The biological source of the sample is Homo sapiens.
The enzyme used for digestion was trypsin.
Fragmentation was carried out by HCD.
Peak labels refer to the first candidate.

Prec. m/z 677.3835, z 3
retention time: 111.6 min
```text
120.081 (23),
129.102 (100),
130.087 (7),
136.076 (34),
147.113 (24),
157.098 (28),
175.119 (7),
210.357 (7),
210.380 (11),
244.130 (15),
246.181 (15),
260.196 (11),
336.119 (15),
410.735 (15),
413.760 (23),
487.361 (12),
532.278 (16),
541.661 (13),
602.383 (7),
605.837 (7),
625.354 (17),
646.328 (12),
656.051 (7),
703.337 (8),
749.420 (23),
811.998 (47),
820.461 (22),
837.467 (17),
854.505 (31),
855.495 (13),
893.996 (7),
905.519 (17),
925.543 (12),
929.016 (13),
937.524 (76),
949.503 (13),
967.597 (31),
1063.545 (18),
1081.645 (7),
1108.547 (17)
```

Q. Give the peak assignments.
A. 147.113 -> y1+ | 260.196 -> y2+ | 487.361 -> y4+ | 602.383 -> y5+ | 749.420 -> y6+ | 820.461 -> y7+ | 410.735 -> y7++ | 949.503 -> y8+ | 1063.545 -> y9+ | 532.278 -> y9++ | 837.467 -> y14++ | 893.996 -> y15++ | 937.524 -> y16++ | 625.354 -> y16+++ | 157.098 -> b2+ | 244.130 -> b3+ | 854.505 -> b8+ | 967.597 -> b9+ | 1081.645 -> b10+ | 605.837 -> b11++ | 130.087 -> y1-NH3+ | 929.016 -> y16-NH3++ | 129.102 -> a2+ | 656.051 -> p-CH4SO+++

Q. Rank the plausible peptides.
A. GVSILRDLINEAM(+15.99)DVKLK
Confidence: confident